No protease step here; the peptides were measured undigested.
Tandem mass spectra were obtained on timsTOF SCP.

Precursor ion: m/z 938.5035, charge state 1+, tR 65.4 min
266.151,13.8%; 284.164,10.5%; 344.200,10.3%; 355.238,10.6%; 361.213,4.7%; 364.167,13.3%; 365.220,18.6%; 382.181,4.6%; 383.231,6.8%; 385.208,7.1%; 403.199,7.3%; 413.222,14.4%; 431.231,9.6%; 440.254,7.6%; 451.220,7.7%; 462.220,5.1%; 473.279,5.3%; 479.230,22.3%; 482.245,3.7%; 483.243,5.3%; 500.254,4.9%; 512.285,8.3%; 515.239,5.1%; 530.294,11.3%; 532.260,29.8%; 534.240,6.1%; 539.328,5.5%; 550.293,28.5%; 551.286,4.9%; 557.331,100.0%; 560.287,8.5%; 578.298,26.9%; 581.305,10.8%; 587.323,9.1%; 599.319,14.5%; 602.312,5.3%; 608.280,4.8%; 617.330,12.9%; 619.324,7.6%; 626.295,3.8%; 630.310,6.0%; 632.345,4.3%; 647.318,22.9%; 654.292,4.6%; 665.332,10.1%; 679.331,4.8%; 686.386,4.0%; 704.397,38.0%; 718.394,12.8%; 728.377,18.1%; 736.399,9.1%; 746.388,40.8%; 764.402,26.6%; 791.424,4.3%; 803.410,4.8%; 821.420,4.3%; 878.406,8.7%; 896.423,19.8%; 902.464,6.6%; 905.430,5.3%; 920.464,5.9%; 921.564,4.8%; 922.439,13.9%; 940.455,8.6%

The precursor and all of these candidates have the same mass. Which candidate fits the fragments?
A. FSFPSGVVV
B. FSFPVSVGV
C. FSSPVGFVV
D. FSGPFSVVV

B fits best. Matched b and y ions stand at 6 for A, 10 for B, 3 for C and 3 for D.

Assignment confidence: confident
Explained peaks: 557.331 = y(6), 746.388 = b(7)-H2O, 704.397 = y(7), 578.298 = b(5), 764.402 = b(7), 647.318 = b(6)-H2O, 479.230 = b(4), 266.151 = int PVS-H2O, 284.164 = int PVS, 344.200 = int FPV, 665.332 = b(6), 431.231 = int SFPV, 736.399 = a(7), 560.287 = b(5)-H2O, 440.254 = int PVSVG, 383.231 = int PVSV, 539.328 = y(6)-H2O, 803.410 = b(8)-H2O, 361.213 = y(4), 382.181 = b(3), 821.420 = b(8), 791.424 = y(8), 686.386 = y(7)-H2O